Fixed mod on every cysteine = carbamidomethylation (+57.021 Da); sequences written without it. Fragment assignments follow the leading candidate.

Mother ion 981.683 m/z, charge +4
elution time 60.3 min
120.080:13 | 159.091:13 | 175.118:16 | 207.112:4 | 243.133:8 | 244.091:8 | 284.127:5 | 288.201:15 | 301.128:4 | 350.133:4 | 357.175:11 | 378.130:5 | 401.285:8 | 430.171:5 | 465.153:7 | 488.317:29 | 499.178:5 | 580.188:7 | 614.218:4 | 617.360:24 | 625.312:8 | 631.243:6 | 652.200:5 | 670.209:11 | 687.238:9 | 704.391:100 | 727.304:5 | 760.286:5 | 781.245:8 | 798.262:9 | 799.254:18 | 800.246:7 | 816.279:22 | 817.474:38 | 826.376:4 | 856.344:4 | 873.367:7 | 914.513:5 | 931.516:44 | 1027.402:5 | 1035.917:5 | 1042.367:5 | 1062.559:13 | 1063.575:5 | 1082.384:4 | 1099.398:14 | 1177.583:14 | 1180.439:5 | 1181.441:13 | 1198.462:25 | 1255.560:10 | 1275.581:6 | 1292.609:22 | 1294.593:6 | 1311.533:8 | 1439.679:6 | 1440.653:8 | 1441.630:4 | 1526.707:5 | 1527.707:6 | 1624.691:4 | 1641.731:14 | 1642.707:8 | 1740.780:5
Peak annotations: y6 704.39; y8 931.52; y7 817.47; y4 488.32; b12 1198.46; y5 617.36; b8 816.28; y11 1292.61; b8-NH3 799.25; y1 175.12; y2 288.20; y10 1177.58; y14 1641.73; b11 1099.40; imm(F) 120.08; imm(W) 159.09; b12-NH3 1181.44; y9 1062.56; b7-NH3 670.21; int. NEI 357.18; b8-H2O 798.26; b7 687.24; int. IE 243.13; y3 401.29; int. PEGVIE 625.31; int. NE 244.09; y12 1439.68; y13 isotope 1527.71; y11-NH3 1275.58; int. FDD 378.13; b5 499.18; y13 1526.71; int. WNE 430.17; b10 1042.37; int. NW 301.13; int. DSF 350.13
Best hit: DNGPDGMEPEGVIESNWNEIVDSFDDMNLSESLLR [confident, 99%]
Modifications: none
Molecular formula: C165H251N43O64S2
Calculated mass: 3922.7149 Da
Intensity explained: 78%
Bonds covered: 20 of 34
Species: Homo sapiens
Measured neutral mass: 3922.703 Da
Residues whose order the peaks leave open: D1-D5, G6-M7, P9-E10, I13-V21

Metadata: In terms of species, the sample is from Homo sapiens. Proteins were subjected to digestion with trypsin. These are HCD spectra.